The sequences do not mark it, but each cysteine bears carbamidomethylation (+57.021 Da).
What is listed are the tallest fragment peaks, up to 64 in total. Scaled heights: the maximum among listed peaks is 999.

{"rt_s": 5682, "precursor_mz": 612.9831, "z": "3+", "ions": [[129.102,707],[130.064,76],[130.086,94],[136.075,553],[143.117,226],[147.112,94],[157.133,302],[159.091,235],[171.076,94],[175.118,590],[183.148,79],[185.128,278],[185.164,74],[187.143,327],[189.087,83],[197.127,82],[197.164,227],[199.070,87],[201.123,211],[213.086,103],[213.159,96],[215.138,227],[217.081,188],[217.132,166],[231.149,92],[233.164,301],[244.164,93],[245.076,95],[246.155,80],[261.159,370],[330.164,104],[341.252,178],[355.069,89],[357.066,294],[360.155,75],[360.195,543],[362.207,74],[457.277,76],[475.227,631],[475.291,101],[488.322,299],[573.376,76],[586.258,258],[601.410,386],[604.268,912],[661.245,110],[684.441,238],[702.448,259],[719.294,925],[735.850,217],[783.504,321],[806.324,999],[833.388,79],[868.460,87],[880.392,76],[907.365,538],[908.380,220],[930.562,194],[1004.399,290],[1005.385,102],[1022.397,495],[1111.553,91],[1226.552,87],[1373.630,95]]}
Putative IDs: {"KVLFITLDTSDEDNAR": 0.99}
Chemical formula: C79H129N21O29
Theoretical neutral mass: 1835.9265 Da
Matched intensity: 66%
Backbone bonds with an ion: 13 of 15
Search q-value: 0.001
Neutral mass: 1835.927 Da
Specificity: one end was not made by the enzyme
Interpreted peaks: int. TS-H2O at 171.076 | y1 at 175.118 | int. VL-CO at 185.164 | int. IT-CO at 187.143 | int. TS at 189.087 | int. IT-H2O at 197.127 | int. DT-H2O at 199.070 | int. VL at 213.159 | int. IT at 215.138 | int. DT at 217.081 | int. LF-CO at 233.164 | int. DE at 245.076 | y2 at 246.155 | int. LF at 261.159 | int. TLD at 330.164 | b3 at 341.252 | y6(2+) at 360.155 | y3 at 360.195 | int. FIT at 362.207 | b8-NH3(2+) at 457.277 | y4 at 475.227 | int. LFIT at 475.291 | b4 at 488.322 | y5-H2O at 586.258 | b5 at 601.410 | y5 at 604.268 | b6-H2O at 684.441 | b6 at 702.448 | y6 at 719.294 | y7 at 806.324 | y8 at 907.365 | b8 at 930.562 | y9-H2O at 1004.399 | y9-NH3 at 1005.385 | y9 at 1022.397

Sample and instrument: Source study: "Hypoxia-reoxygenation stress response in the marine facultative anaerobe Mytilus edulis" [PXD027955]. Source organism: Mytilus edulis. The sample: material: digestive gland mitochondria; extract: phosphoprotein enrichment; treatment: normoxic control. The enzyme used for digestion was trypsin. MS/MS acquired on Q Exactive.